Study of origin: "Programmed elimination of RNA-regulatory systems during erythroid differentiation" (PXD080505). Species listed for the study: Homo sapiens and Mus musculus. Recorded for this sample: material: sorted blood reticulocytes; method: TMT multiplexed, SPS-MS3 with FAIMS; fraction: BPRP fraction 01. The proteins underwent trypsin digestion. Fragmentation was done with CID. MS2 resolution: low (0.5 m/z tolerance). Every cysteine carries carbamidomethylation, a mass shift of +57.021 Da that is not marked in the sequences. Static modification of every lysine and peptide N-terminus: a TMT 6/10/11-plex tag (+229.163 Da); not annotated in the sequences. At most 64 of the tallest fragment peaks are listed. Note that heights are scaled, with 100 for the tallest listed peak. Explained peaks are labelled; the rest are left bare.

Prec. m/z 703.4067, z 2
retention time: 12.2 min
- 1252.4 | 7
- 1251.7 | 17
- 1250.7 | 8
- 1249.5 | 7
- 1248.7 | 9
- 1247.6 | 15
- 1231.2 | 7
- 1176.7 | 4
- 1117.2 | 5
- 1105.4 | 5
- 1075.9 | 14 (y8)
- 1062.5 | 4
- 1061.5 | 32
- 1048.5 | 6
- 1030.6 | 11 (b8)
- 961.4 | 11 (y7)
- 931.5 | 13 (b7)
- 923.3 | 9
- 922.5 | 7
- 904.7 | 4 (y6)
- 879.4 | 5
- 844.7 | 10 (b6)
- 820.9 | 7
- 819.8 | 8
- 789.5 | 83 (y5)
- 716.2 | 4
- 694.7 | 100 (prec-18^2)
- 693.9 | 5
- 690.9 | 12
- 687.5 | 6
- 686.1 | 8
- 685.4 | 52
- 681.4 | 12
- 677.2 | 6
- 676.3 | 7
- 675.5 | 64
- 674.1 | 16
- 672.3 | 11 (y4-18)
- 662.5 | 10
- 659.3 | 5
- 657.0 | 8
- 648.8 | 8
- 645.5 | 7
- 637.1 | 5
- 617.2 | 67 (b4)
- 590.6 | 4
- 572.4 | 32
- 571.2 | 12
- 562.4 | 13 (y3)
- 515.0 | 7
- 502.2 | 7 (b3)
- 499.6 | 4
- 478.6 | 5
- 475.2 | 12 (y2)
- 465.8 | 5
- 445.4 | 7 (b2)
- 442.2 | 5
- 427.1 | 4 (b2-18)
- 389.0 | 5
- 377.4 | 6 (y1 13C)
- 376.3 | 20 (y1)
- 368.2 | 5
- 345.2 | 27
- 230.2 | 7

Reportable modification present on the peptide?
No reportable modification.

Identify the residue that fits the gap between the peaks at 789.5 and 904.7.
The match is aspartate (D): gap 115.2, residue mass 115.0.

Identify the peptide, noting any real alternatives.
TNGDVQSVK
Reliability: 0.99
Runners-up: none close

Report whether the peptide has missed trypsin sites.
The peptide contains none.

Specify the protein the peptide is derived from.
DENN domain-containing protein 4C (Dennd4c, A6H8H2, Mus musculus), residues 1609 to 1617.

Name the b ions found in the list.
b2, b3, b4, b6, b7 and b8.

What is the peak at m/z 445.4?
m/z 445.4 = b2; the first 2 residues (TN), charge 1+.